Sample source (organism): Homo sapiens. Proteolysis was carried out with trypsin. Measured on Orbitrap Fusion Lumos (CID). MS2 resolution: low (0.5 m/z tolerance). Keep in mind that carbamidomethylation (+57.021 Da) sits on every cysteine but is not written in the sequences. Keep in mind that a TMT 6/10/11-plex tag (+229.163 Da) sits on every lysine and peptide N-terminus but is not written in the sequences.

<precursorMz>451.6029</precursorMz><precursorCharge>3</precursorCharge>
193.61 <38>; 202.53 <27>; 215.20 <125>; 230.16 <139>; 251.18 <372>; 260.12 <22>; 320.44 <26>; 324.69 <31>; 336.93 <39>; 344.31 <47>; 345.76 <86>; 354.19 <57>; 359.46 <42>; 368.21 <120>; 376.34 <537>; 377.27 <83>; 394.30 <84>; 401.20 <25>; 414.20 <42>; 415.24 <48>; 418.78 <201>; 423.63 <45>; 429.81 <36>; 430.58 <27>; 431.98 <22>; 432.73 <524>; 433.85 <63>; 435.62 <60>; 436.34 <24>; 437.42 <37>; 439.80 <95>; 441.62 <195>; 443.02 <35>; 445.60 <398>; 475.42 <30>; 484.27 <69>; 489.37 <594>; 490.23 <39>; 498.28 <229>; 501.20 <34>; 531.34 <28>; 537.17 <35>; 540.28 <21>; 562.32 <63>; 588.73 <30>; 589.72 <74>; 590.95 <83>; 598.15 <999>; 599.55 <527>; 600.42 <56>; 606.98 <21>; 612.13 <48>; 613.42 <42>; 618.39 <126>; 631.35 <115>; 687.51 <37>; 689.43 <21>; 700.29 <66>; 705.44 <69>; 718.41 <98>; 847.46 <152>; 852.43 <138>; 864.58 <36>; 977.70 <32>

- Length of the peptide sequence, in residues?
  Residue count: 7.

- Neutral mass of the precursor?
  Using (m/z − 1.00728) × 3, the mass is 1351.787 Da.

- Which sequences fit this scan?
  RDFSEIK
Assignment confidence: secure, 99%

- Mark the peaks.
  193.61 [b1++] | 251.18 [b2++] | 324.69 [b3++] | 368.21 [b4++] | 376.34 [y1] | 377.27 [y1 iso1] | 432.73 [b5++] | 445.60 [p-H2O+++] | 489.37 [y2] | 490.23 [y2 iso1] | 618.39 [y3] | 631.35 [b3-NH3] | 705.44 [y4] | 718.41 [b4-NH3] | 847.46 [b5-NH3] | 852.43 [y5] | 864.58 [b5]

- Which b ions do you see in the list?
  b1, b2, b3, b4 and b5.

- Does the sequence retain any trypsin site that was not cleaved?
  1, located after R1.

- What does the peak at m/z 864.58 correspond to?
  For m/z 864.58, the assignment is b5: the first 5 residues (RDFSE), charge 1+.

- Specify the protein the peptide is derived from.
  Transcription termination factor 2 (TTF2, Q9UNY4), residues 214 to 220.